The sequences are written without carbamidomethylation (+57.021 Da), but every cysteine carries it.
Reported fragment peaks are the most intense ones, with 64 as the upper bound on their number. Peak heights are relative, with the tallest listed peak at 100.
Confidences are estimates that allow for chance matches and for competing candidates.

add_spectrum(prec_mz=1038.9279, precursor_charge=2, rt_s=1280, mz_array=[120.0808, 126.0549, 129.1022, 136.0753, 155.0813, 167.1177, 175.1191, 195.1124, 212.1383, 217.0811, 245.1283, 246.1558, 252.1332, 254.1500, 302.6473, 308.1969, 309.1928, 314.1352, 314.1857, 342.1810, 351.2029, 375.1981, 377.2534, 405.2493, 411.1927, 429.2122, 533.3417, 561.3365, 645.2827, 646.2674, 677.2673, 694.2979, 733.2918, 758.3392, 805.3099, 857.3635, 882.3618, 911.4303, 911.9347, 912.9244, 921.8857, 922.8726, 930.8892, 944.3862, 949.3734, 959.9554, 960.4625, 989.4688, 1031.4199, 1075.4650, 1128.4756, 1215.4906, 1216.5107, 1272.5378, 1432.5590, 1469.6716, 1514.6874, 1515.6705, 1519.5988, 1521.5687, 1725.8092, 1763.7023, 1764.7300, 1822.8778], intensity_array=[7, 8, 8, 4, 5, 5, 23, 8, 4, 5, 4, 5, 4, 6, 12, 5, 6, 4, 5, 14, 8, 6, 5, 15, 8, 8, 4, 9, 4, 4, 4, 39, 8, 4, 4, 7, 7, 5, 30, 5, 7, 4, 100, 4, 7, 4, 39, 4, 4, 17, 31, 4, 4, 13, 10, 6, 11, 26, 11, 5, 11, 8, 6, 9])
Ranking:
* TDPPFSCGSPSSYPFCDR (confidence 99%)
Mods: only the fixed ones
Formula: C89H125N23O31S2
Precursor error: +2.8 ppm
Share of listed intensity explained: 53%
Cleavages seen: 13 of 17
Protein match: Fibronectin type III-like domain-containing protein (LOC100826449, I1IF60)
Protein positions: 24-41
Organism: Brachypodium distachyon
Peptide ends: one end was not made by the enzyme
Order not shown by the fragments: T1-D2, P14-D17
Labelled peaks: 120.08: imm. F, 136.08: imm. Y, 167.12: int PP-CO, 175.12: y1, 195.11: int PP, 217.08: b2, 245.13: int PF, 314.14: b3, 342.18: int PPF, 411.19: b4, 429.21: int PPFS, 645.28: b6, 646.27: int PPFSCG, 677.27: y5-NH3, 694.30: y5, 805.31: b7, 857.36: y6, 882.36: y15(2+), 921.89: y16-H2O(2+), 930.89: y16(2+), 944.39: y7, 949.37: b9, 1031.42: y8, 1128.48: y9, 1215.49: y10, 1272.54: y11, 1432.56: y12, 1519.60: y13, 1763.70: y15

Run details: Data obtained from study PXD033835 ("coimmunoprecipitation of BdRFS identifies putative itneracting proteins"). The biological material was derived from Brachypodium distachyon. Proteolysis was carried out with trypsin. The instrument was Q Exactive HF, and the fragmentation method was HCD.